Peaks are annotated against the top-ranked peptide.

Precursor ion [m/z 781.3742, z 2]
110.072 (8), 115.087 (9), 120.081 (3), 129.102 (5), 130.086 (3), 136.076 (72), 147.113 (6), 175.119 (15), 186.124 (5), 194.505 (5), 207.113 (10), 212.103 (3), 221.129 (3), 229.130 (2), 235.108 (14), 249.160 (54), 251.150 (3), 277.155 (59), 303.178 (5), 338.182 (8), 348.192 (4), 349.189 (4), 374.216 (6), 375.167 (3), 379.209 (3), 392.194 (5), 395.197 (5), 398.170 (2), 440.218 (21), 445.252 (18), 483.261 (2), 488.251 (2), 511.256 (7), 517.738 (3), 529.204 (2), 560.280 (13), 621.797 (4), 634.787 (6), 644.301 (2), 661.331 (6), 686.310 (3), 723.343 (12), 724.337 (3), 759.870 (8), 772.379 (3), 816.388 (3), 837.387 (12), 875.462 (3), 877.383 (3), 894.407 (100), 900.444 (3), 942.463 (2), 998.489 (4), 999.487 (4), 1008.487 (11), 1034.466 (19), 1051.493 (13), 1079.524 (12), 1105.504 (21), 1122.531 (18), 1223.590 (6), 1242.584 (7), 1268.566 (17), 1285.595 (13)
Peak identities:
* 894.407 = y8
* 136.076 = imm. Y
* 277.155 = b2
* 249.160 = a2
* 440.218 = b3
* 1105.504 = y10-NH3
* 1034.466 = y9-NH3
* 445.252 = y4
* 1122.531 = y10
* 1268.566 = y11-NH3
* 175.119 = y1
* 235.108 = internal YA
* 560.280 = y5
* 1051.493 = y9
* 1285.595 = y11
* 837.387 = y7
* 723.343 = y6
* 207.113 = internal YA-CO
* 511.256 = b4
* 374.216 = y3
* 634.787 = y11-NH3 2+
* 303.178 = y2
* 392.194 = internal YAR[+0.9840]
* 348.192 = internal LYA
* 877.383 = y8-NH3
* 517.738 = y9-NH3 2+
* 483.261 = a4
* 229.130 = internal AR[+0.9840]
Suggested sequence: YLYAR[+0.9840]GNYDAAQR
Match confidence: secure
Modifications: citrullination on R5 | Theoretical neutral mass: 1560.7321 Da | Precursor mass error: +1.1 ppm | Bond coverage: 11 of 12 | Protein match: Serum amyloid A-4 protein (SAA4, P35542) | Protein positions: 53-65 | Protein's organism: Homo sapiens | Measured neutral mass: 1560.734 Da | Residues the ladder does not order: Y1-L2

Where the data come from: Source organism: Homo sapiens. Experimental condition: material: saliva; clinical group: healthy; fraction: 8. The enzyme used for digestion was trypsin. Fragmentation | HCD.